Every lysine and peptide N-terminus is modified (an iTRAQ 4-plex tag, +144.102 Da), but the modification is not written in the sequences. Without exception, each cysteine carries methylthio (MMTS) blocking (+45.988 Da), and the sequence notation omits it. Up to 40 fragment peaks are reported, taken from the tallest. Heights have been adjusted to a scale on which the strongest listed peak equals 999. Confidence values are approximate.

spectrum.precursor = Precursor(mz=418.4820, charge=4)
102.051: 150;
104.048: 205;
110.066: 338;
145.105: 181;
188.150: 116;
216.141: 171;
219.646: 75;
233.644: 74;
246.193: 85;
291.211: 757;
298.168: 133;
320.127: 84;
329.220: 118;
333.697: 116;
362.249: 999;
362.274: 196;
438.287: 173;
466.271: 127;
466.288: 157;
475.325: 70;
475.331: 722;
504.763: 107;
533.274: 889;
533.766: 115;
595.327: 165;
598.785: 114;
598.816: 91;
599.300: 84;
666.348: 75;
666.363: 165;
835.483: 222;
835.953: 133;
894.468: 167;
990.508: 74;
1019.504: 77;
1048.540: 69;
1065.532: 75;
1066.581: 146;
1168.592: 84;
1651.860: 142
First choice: ALHEALDNGMLAK
How sure: near certain
Modified residues: only the fixed ones; Backbone bonds with an ion: 10 of 12; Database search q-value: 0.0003; Neutral mass: 1669.899 Da; Order taken from the database: L2-H3, L6-D7
Fragment matches:
102.051: 150 ?;
104.048: 205 ?;
110.066: 338 ?;
145.105: 181 ?;
188.150: 116 a1;
216.141: 171 b1;
219.646: 75 ?;
233.644: 74 b3 2+;
246.193: 85 ?;
291.211: 757 y1;
298.168: 133 b4 2+;
320.127: 84 ?;
329.220: 118 ?;
333.697: 116 ?;
362.249: 999 y2;
362.274: 196 ?;
438.287: 173 a3;
466.271: 127 ?;
466.288: 157 b3;
475.325: 70 ?;
475.331: 722 y3;
504.763: 107 b8 2+;
533.274: 889 b9 2+;
533.766: 115 ?;
595.327: 165 b4;
598.785: 114 b10 2+;
598.816: 91 ?;
599.300: 84 ?;
666.348: 75 ?;
666.363: 165 b5;
835.483: 222 ?;
835.953: 133 parent 2+;
894.468: 167 b7;
990.508: 74 b8-H2O;
1019.504: 77 ?;
1048.540: 69 ?;
1065.532: 75 b9;
1066.581: 146 ?;
1168.592: 84 ?;
1651.860: 142 ?

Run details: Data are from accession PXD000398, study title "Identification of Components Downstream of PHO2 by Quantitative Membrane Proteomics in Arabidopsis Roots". The sample was obtained from Arabidopsis thaliana. Sample conditions: material: root; fraction: SCX fraction 48. Enzyme: trypsin. What were the spectra measured on? TripleTOF 5600.